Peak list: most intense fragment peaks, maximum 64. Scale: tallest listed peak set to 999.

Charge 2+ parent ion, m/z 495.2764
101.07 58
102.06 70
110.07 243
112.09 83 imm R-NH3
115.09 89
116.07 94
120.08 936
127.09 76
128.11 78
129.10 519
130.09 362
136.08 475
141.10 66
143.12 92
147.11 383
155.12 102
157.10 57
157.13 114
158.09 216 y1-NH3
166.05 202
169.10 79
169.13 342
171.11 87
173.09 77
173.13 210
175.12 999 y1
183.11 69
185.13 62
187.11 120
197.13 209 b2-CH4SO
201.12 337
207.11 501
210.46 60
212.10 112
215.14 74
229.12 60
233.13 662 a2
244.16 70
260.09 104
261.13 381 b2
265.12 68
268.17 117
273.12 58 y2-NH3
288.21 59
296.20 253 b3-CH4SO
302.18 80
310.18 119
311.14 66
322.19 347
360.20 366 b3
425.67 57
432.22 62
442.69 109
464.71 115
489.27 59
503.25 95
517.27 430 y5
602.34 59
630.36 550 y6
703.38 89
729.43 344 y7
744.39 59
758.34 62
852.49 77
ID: M(+15.99)LVIGGLDR [98%]
Mods: oxidation on M1
Calculated mass: 988.5376 Da
Explained intensity: 36%
Cleavages seen: 4 of 8
Protein match: Lysine--tRNA ligase (PHATRDRAFT_42289, B7GAE4)
Neutral mass: 988.538 Da

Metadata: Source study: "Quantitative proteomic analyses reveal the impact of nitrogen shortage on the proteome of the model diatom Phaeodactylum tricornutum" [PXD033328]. The origin of the sample is Phaeodactylum tricornutum. The study provides a reference proteome of the model diatom Phaeodactylum tricornutum under nitrogen shortage. Cells were grown for 7 days in triplicate flasks in nitrogen-rich (10N10P) or nitrate-free (00N10P) artificial seawater medium, and proteomes were compared by label-free quantitative proteomics. Conditions of this sample: strain: Pt1 CCMP2561; material: cells; time: 7 days. Protease for the digest: trypsin. The instrument in this experiment was Q Exactive HF; ions were fragmented by HCD.